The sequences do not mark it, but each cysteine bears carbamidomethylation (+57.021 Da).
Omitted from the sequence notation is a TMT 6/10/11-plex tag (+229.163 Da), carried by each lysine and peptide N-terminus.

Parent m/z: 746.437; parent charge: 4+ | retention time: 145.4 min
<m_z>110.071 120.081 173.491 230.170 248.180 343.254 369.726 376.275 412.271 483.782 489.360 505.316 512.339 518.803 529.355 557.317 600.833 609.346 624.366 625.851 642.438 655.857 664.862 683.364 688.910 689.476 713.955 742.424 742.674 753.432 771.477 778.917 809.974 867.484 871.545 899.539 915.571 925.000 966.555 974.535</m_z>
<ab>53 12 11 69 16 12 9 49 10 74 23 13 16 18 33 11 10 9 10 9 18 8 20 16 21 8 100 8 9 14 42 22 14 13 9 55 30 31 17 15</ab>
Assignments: 376.275 (y1); 489.360 (y2); 689.476 (y4); 915.571 (y6); 713.955 (y9++); 369.726 (b5++); 966.555 (b7); 483.782 (b7++); 557.317 (b8++); 600.833 (b9++); 664.862 (b10++); 778.917 (b12++); 624.366 (b4-NH3); 655.857 (b10-H2O++); 512.339 (internal-PGK); 120.081 (Imm-F); 230.170 (cleaved tag)
Interpretation: RPSAPIDFSQIDPGKPESILK 0.99
Elemental formula: C127[13C]12H227N30[15N]3O38 | Share of listed intensity explained: 52% | Backbone bonds with an ion: 10 of 20 | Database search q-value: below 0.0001 | Measured neutral mass: 2981.719 Da | Residues the ladder does not order: R1-P5, I6-D7, I11-D12, P13-K15, P16-E17, S18-I19

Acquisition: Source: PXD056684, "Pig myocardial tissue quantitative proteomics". organism=Sus scrofa domesticus. Conditions of this sample: strain: Large White; material: myocardial tissue. enzyme=trypsin. The fragmentation method was HCD, and the measurements were made on Orbitrap Fusion.